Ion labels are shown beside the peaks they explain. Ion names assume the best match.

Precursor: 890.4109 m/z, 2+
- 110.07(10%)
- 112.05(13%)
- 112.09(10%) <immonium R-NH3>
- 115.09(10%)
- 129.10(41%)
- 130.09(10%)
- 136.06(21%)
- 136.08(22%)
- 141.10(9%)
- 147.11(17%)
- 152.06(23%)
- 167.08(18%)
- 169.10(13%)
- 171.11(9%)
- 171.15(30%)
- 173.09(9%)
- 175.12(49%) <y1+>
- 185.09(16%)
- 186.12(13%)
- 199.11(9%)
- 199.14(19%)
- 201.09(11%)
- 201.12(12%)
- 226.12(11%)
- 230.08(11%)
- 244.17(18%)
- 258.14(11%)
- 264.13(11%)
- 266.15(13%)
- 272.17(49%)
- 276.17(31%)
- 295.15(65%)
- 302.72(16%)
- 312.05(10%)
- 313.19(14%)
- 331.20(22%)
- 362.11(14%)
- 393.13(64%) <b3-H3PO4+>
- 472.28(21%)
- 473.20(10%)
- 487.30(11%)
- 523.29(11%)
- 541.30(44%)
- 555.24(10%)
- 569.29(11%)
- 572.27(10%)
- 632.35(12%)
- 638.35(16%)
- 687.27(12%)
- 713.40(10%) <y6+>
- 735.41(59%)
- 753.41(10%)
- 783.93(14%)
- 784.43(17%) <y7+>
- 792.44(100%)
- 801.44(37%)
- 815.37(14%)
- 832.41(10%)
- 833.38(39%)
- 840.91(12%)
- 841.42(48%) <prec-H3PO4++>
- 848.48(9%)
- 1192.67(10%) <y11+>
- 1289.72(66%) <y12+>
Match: S(+79.97)RS(+79.97)PPPLTAPEALQR, probability 0.90
PTMs: phosphorylation on S1 and phosphorylation on S3
Calculated monoisotopic mass: 1778.8118 Da
Mass error: -2.5 ppm
Bond coverage: 5 of 14
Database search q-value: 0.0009
Protein: Nuclear elongation and deformation protein 1 (NCU03137, Q7SDV3)
Position in protein: 206-220
Taxon: Neurospora crassa
Measured neutral mass: 1778.807 Da

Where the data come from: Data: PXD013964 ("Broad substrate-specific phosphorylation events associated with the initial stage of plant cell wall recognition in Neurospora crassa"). Sample organism: Neurospora crassa. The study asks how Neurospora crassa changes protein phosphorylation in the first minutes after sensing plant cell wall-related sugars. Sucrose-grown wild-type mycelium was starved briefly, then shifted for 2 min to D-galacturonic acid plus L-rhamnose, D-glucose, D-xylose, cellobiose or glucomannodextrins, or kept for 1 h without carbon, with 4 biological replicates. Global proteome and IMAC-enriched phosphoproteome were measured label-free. The sample: strain: FGSC 2489; genotype: wild type; medium: Vogel's salts, pre-grown on 2% sucrose; treatment: glucomannodextrins; dose: 2 mM; time: 2 minute; extract: IMAC phosphopeptide enrichment. Proteins were cut into peptides with trypsin. Acquired on Q Exactive.